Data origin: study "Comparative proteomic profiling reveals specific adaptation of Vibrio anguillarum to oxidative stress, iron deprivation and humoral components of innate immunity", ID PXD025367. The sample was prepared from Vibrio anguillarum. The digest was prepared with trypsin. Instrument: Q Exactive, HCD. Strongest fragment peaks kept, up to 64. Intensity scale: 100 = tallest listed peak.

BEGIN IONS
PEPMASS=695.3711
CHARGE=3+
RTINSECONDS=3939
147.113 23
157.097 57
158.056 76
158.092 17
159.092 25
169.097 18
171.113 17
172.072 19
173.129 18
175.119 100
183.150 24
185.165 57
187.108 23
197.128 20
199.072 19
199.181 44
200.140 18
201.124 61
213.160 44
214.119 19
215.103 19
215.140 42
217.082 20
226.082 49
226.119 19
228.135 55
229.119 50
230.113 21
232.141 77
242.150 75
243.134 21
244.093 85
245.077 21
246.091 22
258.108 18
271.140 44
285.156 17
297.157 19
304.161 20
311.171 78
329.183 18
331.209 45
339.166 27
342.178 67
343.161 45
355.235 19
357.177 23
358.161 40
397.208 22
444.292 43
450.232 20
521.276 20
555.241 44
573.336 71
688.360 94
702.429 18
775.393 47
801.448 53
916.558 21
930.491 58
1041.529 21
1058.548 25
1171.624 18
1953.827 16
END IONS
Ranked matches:
#1 ENITDVQILQEIDELVGR (very high, 99%)
PTMs: none | Elemental formula: C89H150N24O33 | Share of listed intensity explained: 41% | Protein's organism: Vibrio anguillarum | Stretches of unproven order: E1-N2, T4-I8
Fragment ions:
* 158.09 = y1-NH3
* 175.12 = y1
* 226.08 = b2-H2O
* 232.14 = y2
* 244.09 = b2
* 329.18 = a3
* 331.21 = y3
* 339.17 = b3-H2O
* 343.16 = int(DVQ)
* 355.24 = int(QIL)
* 357.18 = b3
* 358.16 = int(EID)
* 444.29 = y4
* 555.24 = b5-H2O
* 573.34 = y5
* 688.36 = y6
* 801.45 = y7
* 930.49 = y8
* 1041.53 = y9-NH3
* 1058.55 = y9
* 1171.62 = y10